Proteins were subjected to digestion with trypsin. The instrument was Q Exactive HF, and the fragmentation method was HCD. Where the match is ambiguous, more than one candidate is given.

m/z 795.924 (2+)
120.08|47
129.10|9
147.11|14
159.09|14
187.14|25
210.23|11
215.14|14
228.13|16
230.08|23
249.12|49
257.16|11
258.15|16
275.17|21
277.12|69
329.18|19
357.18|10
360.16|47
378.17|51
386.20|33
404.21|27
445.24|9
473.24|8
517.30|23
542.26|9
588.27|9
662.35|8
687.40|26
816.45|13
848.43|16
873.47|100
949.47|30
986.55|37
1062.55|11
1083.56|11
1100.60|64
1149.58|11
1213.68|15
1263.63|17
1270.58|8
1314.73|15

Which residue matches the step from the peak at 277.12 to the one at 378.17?
The peaks are 101.05 apart, matching threonine (T) with residue mass 101.05.

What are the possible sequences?
FETINLGEGLIEQK - very high

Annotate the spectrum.
120.08: imm. F
129.10: y(1)-H2O
147.11: y(1)
187.14: internal-TI-CO
215.14: internal-TI
228.13: internal-IN
249.12: a(2)
257.16: y(2)-H2O
258.15: y(2)-NH3
275.17: y(2)
277.12: b(2)
329.18: internal-TIN
357.18: internal-LGEG
360.16: b(3)-H2O
378.17: b(3)
386.20: y(3)-H2O
404.21: y(3)
473.24: b(4)-H2O
517.30: y(4)
588.27: b(5)-NH3
687.40: y(6)
816.45: y(7)
873.47: y(8)
986.55: y(9)
1083.56: y(10)-NH3
1100.60: y(10)
1213.68: y(11)
1314.73: y(12)

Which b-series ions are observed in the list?
b2 and b3.

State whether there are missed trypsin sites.
None were missed.

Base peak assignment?
The ion at m/z 873.47 is y(8), corresponding to the last 8 residues (GEGLIEQK), charge 1+.